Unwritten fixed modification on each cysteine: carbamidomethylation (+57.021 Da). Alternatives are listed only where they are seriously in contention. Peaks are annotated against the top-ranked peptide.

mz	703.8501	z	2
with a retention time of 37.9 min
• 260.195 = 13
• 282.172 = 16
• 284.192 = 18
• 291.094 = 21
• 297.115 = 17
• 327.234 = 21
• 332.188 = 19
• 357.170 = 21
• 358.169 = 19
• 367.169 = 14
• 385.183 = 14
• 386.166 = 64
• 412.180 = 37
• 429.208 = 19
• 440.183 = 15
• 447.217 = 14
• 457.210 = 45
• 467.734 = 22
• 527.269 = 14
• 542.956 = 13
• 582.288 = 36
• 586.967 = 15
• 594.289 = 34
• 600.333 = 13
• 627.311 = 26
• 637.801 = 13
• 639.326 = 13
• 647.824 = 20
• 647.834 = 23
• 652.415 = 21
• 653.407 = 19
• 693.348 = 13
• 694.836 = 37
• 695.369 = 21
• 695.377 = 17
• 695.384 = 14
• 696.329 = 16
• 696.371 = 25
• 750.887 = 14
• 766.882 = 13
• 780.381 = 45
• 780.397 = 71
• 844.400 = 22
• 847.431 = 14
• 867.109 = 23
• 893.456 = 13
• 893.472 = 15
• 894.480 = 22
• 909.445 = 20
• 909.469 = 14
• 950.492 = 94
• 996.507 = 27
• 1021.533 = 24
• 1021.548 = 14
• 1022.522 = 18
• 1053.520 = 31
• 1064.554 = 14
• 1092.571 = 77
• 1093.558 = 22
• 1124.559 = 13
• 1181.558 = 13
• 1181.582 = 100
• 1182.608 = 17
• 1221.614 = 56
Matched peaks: {"332.188": "y3 +ANK", "447.217": "y4 +D", "594.289": "y5 +F", "693.348": "y6 +V", "780.381": "y7 +S", "893.472": "y8 +I", "950.492": "y9 +G", "1021.533": "y10 +A", "1092.571": "y11 +A", "1221.614": "y12 +E", "386.166": "b4", "457.210": "b5 +A", "627.311": "b7 +GI", "429.208": "y4-H2O", "297.115": "b3-H2O", "440.183": "b5-NH3", "696.329": "b8-H2O", "358.169": "a4", "694.836": "parent-H2O^2"}
Best hit: GQEAAGISVFDANK, secure, 99%
Modified residues: none; Monoisotopic mass: 1405.6838 Da; Share of listed intensity explained: 40%; Cleavages seen: 10 of 13; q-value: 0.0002; Protein match: Amidophosphoribosyltransferase (purF, A0ABY6I124); Observed mass: 1405.686 Da; Order not fixed by the main ion series: G1-Q2, A12-K14

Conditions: Organism of origin: Candidatus Lokiarchaeum ossiferum. The sample: material: formaldehyde-crosslinked cell lysate; treatment: IgG beads (control); extract: immunoprecipitation, on-bead digest. The sample was digested using trypsin. Acquired on timsTOF HT.